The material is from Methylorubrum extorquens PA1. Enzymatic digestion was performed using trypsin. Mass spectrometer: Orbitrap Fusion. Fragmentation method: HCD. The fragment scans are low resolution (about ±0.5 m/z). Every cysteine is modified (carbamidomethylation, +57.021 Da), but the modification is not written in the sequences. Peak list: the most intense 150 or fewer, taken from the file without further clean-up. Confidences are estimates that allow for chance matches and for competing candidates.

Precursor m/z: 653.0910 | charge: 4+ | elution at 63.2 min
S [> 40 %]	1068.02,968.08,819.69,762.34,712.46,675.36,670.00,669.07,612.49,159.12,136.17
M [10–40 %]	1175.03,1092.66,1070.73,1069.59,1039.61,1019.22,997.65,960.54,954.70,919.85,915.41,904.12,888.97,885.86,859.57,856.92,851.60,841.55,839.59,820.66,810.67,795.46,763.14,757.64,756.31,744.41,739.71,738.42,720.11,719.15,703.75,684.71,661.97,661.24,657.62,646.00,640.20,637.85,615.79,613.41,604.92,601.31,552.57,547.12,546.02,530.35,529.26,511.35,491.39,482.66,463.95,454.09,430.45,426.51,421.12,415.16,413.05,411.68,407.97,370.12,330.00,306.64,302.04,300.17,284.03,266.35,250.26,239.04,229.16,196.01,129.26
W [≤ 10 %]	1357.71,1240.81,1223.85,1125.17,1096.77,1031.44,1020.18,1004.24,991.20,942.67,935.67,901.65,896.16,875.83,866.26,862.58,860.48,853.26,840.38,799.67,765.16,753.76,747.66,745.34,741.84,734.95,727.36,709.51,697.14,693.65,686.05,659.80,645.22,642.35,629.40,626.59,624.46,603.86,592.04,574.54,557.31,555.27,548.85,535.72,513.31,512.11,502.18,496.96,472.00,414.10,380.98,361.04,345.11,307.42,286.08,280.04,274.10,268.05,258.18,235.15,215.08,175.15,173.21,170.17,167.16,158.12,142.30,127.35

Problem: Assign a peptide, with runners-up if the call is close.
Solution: KAMTNEPSIDWLLENQDKIVHK
How sure: secure, 99%

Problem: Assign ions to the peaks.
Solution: y2 +HK 284.03, y5 +KIV 624.46, y10++ 612.49, y11++ +L 669.07, y12++ +W 762.34, y13++ +D 819.69, y14++ +I 875.83, y16++ +PS 968.08, y16+++ 646.00, b6 675.36, b8 +PS 859.57, b8++ 430.45, b4-NH3 415.16, b5-NH3 529.26, Imm-W 159.12, b8 isotope 860.48